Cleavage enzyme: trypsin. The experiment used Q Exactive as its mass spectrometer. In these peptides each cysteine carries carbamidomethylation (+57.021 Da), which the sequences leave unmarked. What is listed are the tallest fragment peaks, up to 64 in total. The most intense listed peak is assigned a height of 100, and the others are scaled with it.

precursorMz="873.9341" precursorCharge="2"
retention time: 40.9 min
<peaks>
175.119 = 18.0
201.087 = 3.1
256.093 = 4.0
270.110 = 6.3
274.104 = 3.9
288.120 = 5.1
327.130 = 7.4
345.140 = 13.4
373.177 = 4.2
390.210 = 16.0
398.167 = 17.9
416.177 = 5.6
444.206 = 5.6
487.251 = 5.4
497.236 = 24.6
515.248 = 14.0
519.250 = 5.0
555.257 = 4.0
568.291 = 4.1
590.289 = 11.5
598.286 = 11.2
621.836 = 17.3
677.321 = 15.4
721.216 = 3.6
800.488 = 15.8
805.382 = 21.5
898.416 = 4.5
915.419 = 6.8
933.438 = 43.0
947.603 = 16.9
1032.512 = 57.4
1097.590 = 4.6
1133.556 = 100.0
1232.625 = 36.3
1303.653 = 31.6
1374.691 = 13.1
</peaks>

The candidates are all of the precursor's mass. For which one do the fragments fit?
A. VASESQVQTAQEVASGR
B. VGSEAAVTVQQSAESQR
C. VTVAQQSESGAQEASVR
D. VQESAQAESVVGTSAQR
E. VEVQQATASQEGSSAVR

Answer: B
b and y ions that find a matching peak: 2 for A, 15 for B, 1 for C, 5 for D and 1 for E.

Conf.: confident
Ions assigned: {"y10": 1133.556, "y9": 1032.512, "y8": 933.438, "y11": 1232.625, "y12": 1303.653, "b6-H2O": 497.236, "y7": 805.382, "y1": 175.119, "y3": 390.210, "y6": 677.321, "b6": 515.248, "int(ESQ)": 345.140, "y13": 1374.691, "y5": 590.289, "int(ESQ-H2O)": 327.130, "y8-H2O": 915.419, "int(SEA-H2O)": 270.110, "int(QSAE)": 416.177, "b5": 444.206, "a6": 487.251, "int(SEA)": 288.120, "y4": 519.250, "b4": 373.177, "int(GSE-H2O)": 256.093, "int(GSE)": 274.104, "int(EA)": 201.087}